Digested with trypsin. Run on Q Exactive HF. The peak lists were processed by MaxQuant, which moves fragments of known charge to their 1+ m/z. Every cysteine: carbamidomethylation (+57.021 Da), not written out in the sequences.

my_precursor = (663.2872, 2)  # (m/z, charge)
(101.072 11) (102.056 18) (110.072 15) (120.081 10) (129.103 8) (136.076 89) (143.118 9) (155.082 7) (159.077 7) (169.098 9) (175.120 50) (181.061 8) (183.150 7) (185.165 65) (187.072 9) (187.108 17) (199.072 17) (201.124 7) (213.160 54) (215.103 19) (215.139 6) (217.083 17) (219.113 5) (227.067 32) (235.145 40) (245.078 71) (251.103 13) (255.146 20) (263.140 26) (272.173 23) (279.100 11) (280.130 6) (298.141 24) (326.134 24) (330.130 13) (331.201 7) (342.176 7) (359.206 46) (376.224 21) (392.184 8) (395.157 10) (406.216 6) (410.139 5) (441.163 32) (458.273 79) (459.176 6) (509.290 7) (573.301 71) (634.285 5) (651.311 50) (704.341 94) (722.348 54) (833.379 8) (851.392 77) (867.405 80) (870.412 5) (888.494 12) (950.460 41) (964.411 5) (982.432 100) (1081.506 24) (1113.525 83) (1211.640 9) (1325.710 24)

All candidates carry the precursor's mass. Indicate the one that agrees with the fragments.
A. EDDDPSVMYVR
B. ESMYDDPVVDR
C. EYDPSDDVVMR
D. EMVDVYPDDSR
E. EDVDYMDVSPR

EDVDYMDVSPR, candidate E.

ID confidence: confident, 99%
What each peak is: y1 (175.12); y2 (272.17); y3 (359.21); y4 (458.27); y5 (573.30); y6 (704.34); y7 (867.41); y8 (982.43); y9 (1081.51); b2 (245.08); b4 (459.18); y2-NH3 (255.15); y3-NH3 (342.18); b2-H2O (227.07); b3-H2O (326.13); b4-H2O (441.16); a1 (102.06); a2 (217.08); internal VS-H2O (169.10); internal VS (187.11); internal DV (215.10); internal DY-CO (251.10); internal DY (279.10); internal DVD (330.13); internal DYM (410.14); Imm-Y (136.08)